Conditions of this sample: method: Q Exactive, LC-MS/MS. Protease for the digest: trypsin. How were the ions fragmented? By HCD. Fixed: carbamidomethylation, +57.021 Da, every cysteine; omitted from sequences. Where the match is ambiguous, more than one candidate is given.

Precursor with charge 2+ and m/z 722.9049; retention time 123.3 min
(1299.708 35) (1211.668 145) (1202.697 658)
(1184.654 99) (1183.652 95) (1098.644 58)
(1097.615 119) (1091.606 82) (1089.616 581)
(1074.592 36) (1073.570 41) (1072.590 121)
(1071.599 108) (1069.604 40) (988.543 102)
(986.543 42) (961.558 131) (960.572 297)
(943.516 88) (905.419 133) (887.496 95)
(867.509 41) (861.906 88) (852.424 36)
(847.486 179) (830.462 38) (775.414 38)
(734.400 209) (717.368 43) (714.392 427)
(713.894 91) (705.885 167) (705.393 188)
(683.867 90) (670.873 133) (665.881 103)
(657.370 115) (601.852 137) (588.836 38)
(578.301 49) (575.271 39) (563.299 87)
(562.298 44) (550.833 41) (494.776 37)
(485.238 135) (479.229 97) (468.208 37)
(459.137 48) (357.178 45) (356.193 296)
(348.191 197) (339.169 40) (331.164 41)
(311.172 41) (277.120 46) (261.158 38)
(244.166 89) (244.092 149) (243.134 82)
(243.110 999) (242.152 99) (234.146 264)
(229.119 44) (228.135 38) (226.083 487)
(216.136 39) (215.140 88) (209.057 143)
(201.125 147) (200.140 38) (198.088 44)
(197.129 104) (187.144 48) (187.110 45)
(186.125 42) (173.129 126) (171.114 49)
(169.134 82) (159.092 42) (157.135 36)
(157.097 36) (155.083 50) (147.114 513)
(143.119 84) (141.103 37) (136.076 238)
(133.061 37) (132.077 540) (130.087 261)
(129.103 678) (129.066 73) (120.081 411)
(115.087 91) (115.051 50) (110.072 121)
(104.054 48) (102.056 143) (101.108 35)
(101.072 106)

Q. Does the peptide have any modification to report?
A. The answer is no.

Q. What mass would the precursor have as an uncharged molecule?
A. The expression (m/z − 1.00728) × 2 evaluates to 1443.795 Da.

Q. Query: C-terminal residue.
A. The residue is lysine (K).

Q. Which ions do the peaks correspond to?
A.
147.11 y1
234.15 y2
348.19 y3
479.23 y4
578.30 y5
734.40 y6
847.49 y7
960.57 y8
1089.62 y9
1202.70 y10
601.85 y10^2
665.88 y11^2
243.11 b2
356.19 b3
485.24 b4
867.51 b7
1097.62 b9
1211.67 b10
129.10 y1-H2O
130.09 y1-NH3
216.14 y2-H2O
331.16 y3-NH3
717.37 y6-NH3
830.46 y7-NH3
1071.60 y9-H2O
1072.59 y9-NH3
657.37 y11-NH3^2
226.08 b2-NH3
339.17 b3-NH3
468.21 b4-NH3
713.89 precursor-H2O^2
714.39 precursor-NH3^2
215.14 internal LE-CO
242.15 internal QL
243.13 internal LE
101.07 Q immonium
101.11 K immonium
102.06 E immonium
104.05 M immonium

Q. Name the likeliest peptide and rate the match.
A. NQLELLRVMNSK
Probability: 0.99

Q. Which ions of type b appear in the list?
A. b2, b3, b4, b7, b9 and b10.

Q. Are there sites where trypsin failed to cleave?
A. Uncut after R7; total 1.

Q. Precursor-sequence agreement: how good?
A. The expected m/z is 722.9007, making the error +5.9 ppm.

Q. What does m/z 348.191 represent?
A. It is y3 at m/z 348.191: the last 3 residues (NSK), charge 1+.